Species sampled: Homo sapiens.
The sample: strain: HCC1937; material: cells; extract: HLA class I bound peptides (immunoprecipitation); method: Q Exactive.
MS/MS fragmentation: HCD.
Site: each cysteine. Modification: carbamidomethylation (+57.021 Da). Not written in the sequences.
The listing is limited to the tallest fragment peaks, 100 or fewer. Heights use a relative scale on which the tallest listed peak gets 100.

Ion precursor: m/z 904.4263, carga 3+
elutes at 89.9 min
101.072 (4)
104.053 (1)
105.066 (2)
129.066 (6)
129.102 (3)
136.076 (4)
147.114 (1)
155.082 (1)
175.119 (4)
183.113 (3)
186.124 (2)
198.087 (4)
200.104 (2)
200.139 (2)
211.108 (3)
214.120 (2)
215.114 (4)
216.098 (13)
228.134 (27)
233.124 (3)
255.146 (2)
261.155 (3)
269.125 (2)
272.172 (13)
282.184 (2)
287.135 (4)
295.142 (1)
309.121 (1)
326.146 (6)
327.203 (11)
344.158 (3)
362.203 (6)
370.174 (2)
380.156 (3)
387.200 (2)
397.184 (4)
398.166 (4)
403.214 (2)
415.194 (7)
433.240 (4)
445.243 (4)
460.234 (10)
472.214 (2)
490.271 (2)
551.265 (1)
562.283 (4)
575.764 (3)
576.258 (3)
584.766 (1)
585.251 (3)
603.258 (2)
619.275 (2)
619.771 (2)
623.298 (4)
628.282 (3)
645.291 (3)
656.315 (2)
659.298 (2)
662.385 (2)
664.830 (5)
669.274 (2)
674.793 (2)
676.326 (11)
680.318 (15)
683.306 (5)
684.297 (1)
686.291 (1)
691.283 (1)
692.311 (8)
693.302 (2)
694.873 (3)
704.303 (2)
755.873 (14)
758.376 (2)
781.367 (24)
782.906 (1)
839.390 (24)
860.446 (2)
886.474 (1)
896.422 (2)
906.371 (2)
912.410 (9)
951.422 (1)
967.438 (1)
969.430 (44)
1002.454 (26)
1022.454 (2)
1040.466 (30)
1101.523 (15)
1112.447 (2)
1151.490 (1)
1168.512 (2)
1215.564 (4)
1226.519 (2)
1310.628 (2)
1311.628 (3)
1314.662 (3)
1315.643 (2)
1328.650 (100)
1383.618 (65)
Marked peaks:
175.12 y1 +R
272.17 y2 +P
403.21 y3 +M
460.23 y4 +G
623.30 y5 +Y
680.32 y6 +G
781.37 y7 +T
912.41 y8 +M
969.43 y9 +G
1040.47 y10 +A
584.77 y11²⁺ +Q
628.28 y12²⁺ +S
1383.62 y14 +GA
692.31 y14²⁺
664.83 b13²⁺
255.15 y2-NH3
951.42 y9-H2O
1022.45 y10-H2O
1151.49 y11-NH3
575.76 y11-H2O²⁺
576.26 y11-NH3²⁺
619.28 y12-H2O²⁺
619.77 y12-NH3²⁺
683.31 y14-H2O²⁺
1311.63 b13-NH3
129.07 internal-GA
186.12 internal-KG
198.09 internal-SQ-H2O
200.10 internal-QA
216.10 internal-SQ
269.13 internal-ASQ-H2O
287.14 internal-ASQ
344.16 internal-GASQ
387.20 internal-GSNK
101.07 Imm-Q
104.05 Imm-M
136.08 Imm-Y
Match: GQN(+0.98)VIGLQMGSNKGASQAGMTGYGMPR (unlikely, 30%); or GQNVIGLQMGSN(+0.98)KGASQAGMTGYGMPR (unlikely, 25%); or GQ(+0.98)NVIGLQMGSNKGASQAGMTGYGMPR (unlikely, 25%); or GQNVIGLQ(+0.98)MGSNKGASQAGMTGYGMPR (unlikely, 20%)
Measured neutral mass: 2710.257 Da